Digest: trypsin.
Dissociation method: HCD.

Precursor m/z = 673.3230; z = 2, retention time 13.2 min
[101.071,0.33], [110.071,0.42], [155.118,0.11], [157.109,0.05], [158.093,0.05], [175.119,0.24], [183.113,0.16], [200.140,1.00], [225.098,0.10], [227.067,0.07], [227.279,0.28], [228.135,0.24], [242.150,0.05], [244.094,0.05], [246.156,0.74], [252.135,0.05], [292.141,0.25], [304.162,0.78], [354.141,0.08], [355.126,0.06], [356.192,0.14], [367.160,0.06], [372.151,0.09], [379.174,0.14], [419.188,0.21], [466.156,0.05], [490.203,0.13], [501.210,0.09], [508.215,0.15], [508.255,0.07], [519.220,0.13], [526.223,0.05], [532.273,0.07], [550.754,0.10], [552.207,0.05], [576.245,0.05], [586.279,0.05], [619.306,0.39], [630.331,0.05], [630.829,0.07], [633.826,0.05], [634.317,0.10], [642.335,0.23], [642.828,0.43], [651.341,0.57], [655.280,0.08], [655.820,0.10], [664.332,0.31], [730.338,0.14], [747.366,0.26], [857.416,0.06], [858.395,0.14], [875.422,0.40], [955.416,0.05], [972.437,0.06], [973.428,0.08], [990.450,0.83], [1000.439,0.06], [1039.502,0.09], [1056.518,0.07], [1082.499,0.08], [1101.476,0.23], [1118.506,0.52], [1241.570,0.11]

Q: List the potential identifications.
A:
- NLQDQQSIDER (99%)

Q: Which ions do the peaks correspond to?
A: 175.119 y1+ | 304.162 y2+ | 419.188 y3+ | 532.273 y4+ | 619.306 y5+ | 747.366 y6+ | 875.422 y7+ | 990.450 y8+ | 1118.506 y9+ | 228.135 b2+ | 356.192 b3+ | 157.109 y1-H2O+ | 158.093 y1-NH3+ | 730.338 y6-NH3+ | 857.416 y7-H2O+ | 858.395 y7-NH3+ | 972.437 y8-H2O+ | 973.428 y8-NH3+ | 1101.476 y9-NH3+ | 550.754 y9-H2O++ | 200.140 a2+ | 242.150 int LQ | 244.094 int QD | 372.151 int QDQ | 101.071 imm Q

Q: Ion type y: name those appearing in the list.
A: y1, y2, y3, y4, y5, y6, y7, y8 and y9.

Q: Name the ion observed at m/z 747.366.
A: m/z 747.366 represents y6+, namely the last 6 residues (QSIDER), charge 1+.

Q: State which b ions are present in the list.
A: b2 and b3.

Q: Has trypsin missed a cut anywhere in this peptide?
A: Count: 0.